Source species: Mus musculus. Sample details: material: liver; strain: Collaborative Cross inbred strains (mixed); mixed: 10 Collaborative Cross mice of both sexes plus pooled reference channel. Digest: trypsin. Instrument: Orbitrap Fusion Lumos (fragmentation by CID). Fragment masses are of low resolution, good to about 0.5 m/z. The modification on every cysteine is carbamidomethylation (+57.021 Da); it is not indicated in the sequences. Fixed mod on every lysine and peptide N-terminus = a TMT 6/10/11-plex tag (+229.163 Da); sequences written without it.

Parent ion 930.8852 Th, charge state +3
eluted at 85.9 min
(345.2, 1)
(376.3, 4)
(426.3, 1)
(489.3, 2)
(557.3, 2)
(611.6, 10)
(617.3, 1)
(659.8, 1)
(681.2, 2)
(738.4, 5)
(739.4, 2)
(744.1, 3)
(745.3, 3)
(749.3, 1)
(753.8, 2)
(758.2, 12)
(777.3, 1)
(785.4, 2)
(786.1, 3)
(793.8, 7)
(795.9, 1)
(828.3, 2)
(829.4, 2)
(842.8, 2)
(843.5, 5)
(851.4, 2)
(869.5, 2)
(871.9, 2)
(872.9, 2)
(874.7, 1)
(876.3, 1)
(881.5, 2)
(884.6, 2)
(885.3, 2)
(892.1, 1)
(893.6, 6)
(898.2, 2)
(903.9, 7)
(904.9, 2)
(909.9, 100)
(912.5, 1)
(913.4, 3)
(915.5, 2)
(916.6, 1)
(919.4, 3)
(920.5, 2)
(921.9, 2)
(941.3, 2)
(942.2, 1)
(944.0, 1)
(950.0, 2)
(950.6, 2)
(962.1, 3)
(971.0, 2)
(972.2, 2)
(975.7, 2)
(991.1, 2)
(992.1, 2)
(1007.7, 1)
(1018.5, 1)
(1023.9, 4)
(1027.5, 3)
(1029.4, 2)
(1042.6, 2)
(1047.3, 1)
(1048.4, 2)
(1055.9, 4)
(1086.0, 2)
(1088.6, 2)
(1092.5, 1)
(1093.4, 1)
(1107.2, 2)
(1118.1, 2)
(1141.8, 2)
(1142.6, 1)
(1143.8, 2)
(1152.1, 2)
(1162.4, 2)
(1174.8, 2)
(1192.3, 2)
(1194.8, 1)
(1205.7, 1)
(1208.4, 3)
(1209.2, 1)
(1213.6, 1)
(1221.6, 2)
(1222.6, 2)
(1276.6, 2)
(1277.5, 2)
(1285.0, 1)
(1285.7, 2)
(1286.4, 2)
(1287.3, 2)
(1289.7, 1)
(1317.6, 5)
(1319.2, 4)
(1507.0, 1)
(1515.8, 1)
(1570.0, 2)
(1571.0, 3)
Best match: DVLGYSKPPVAVTLM[Oxidation]QQLK
Probability: 99%
Elemental formula: C119[13C]12H219N26[15N]3O34S; Theoretical neutral mass: 2789.6334 Da; Error: +0.1 ppm; Share of listed intensity explained: 14%; Bond coverage: 6 of 18; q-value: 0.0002; Measured neutral mass: 2789.634 Da; Order not shown by the fragments: D1-K7, P8-V10, V12-T13, L14-M15, Q16-L18
Peak labels: 376.3 is y(1) | 611.6 is b(7)^2 | 758.2 is b(10)^2 | 793.8 is b(11)^2 | 893.6 is b(13)^2 | 1023.9 is b(15)^2 | 1208.4 is b(18)^2